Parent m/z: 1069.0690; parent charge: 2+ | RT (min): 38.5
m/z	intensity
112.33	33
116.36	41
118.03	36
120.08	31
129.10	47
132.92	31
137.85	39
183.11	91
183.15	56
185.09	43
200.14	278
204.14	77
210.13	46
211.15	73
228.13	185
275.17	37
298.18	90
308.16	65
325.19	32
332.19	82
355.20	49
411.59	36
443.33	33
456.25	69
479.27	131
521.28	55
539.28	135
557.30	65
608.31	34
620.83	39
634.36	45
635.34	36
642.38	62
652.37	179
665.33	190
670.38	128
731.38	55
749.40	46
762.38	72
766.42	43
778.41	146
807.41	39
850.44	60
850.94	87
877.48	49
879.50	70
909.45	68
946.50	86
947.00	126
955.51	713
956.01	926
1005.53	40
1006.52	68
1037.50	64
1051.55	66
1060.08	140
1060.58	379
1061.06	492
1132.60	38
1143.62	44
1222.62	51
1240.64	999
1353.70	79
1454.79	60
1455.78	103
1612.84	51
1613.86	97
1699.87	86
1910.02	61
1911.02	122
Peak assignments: {"120.08": "F immonium", "129.10": "y1-H2O", "183.15": "int PL-CO", "200.14": "a2", "204.14": "y2", "210.13": "b2-H2O", "211.15": "int PL", "228.13": "b2", "275.17": "y3", "298.18": "int PLS", "308.16": "b3-NH3", "325.19": "b3", "332.19": "y4", "456.25": "int PLSGT", "479.27": "y5", "557.30": "int PLSGTT", "608.31": "y6", "620.83": "y12++", "665.33": "y7", "766.42": "b8-H2O", "778.41": "y8", "850.44": "y17++", "850.94": "y17++ isotope", "877.48": "y9", "879.50": "b9-H2O", "946.50": "y19-H2O++", "947.00": "y19-NH3++", "955.51": "y19++", "956.01": "y19++ isotope", "1006.52": "y10", "1060.08": "parent-H2O++", "1060.58": "parent-NH3++", "1222.62": "y12-H2O", "1240.64": "y12", "1454.79": "y14", "1455.78": "b14-NH3", "1612.84": "y16", "1699.87": "y17", "1910.02": "y19", "1911.02": "y19 isotope"}
Peptide matches:
- QVPLSGTTIPHEVIGEFGAGK - almost certain
Monoisotopic mass: 2136.1215 Da
Matched intensity: 73%
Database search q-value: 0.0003
Measured neutral mass: 2136.123 Da
Order taken from the database: Q1-V2, G6-T7, T8-I9, P10-H11, G20-K21

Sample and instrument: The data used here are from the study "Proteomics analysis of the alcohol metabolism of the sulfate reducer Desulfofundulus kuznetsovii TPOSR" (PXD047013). The analysed material came from Desulfofundulus sp. TPOSR. Sample conditions: strain: TPOSR (DSM 110707); genome: GCF_011393055.1; material: cells; treatment: lactate (20 mM) as electron donor; time: mid-exponential phase. Digestion enzyme: trypsin. The instrument in this experiment was Orbitrap Exploris 480; ions were fragmented by HCD.